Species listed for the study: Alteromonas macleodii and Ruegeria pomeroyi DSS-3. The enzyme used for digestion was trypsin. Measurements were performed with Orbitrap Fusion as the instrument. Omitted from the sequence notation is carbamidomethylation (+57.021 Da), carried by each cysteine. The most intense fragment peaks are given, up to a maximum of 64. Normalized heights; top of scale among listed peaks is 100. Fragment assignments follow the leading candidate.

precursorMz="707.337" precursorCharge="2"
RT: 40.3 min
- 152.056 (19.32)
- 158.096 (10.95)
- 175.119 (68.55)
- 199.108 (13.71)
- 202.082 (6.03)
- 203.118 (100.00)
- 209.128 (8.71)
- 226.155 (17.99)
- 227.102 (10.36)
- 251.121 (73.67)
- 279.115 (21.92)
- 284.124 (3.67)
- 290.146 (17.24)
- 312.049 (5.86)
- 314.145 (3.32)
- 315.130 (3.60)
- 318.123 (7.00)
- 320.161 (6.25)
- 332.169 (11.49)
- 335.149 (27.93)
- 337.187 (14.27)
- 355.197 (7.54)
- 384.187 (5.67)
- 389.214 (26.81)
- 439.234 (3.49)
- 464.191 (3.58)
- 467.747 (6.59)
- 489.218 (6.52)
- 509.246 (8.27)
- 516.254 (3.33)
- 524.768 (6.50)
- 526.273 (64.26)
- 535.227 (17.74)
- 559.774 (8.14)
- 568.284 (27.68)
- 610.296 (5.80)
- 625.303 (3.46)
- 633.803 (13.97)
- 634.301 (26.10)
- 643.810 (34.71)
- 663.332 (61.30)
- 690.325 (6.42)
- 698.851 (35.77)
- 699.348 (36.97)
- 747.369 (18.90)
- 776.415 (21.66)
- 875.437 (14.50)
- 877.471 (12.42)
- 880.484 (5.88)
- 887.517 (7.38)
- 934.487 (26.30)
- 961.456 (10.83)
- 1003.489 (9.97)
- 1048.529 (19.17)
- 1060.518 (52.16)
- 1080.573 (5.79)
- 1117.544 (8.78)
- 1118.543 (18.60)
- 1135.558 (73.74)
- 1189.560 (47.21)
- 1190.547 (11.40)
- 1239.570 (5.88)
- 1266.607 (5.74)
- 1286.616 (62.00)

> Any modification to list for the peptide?
None.

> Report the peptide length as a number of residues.
12 residues long.

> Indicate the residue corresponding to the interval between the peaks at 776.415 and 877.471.
With a residue mass of 101.048, threonine (T) matches the gap of 101.056.

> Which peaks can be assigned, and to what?
175.119: y1+ | 290.146: y2+ | 389.214: y3+ | 526.273: y4+ | 663.332: y5+ | 776.415: y6+ | 877.471: y7+ | 439.234: y7++ | 934.487: y8+ | 467.747: y8++ | 1048.529: y9+ | 524.768: y9++ | 1135.558: y10+ | 568.284: y10++ | 1266.607: y11+ | 633.803: y11++ | 279.115: b2+ | 509.246: y4-NH3+ | 516.254: y9-NH3++ | 1117.544: y10-H2O+ | 1118.543: y10-NH3+ | 559.774: y10-NH3++ | 251.121: a2+ | 202.082: internal SN | 489.218: internal HHVD

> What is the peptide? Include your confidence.
  FMSNGTLHHVDR, probability 99%
Probably co-isolated: KPEGGAQIVAECR [z=2] - 226.155: b2+ | 335.149: y2+ | 355.197: b3+ | 464.191: y3+ | 535.227: y4+ | 634.301: y5+ | 875.437: y7+ | 880.484: b9+ | 1060.518: y10+ | 1080.573: b11+ | 1189.560: y11+ | 1286.616: y12+